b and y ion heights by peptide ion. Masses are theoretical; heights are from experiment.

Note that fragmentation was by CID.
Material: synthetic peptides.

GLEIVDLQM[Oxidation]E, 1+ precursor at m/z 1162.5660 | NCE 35
413.239 6 b4
423.154 21 y3
512.308 9 b5
536.238 18 y4
627.335 16 b6
651.265 44 y5
740.419 81 b7
750.334 27 y6
863.418 22 y7
868.477 85 b8
992.461 15 y8
1015.513 100 b9

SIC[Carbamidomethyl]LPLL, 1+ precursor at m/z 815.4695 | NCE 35
245.186 1 y2
342.239 100 y3
361.154 45 b3
455.323 20 y4
474.238 75 b4
571.291 9 b5
615.353 37 y5
684.375 58 b6
728.438 1 y6

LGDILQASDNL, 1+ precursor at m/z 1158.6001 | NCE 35
512.308 12 b5
519.241 3 y5
640.366 32 b6
647.299 25 y6
711.404 35 b7
760.384 13 y7
798.436 13 b8
873.468 6 y8
913.463 61 b9
988.495 1 y9
1027.505 100 b10
1045.516 56 y10

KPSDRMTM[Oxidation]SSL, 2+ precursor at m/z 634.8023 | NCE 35
226.155 18 b2
428.214 29 b4
453.201 12 y4
482.223 41 b8^2
525.739 29 b9^2
554.249 18 y5
569.255 100 b10^2
570.755 88 y10^2
584.315 24 b5
715.356 6 b6
816.403 12 b7
841.391 35 y7
956.418 12 y8
1043.450 41 y9
1140.502 82 y10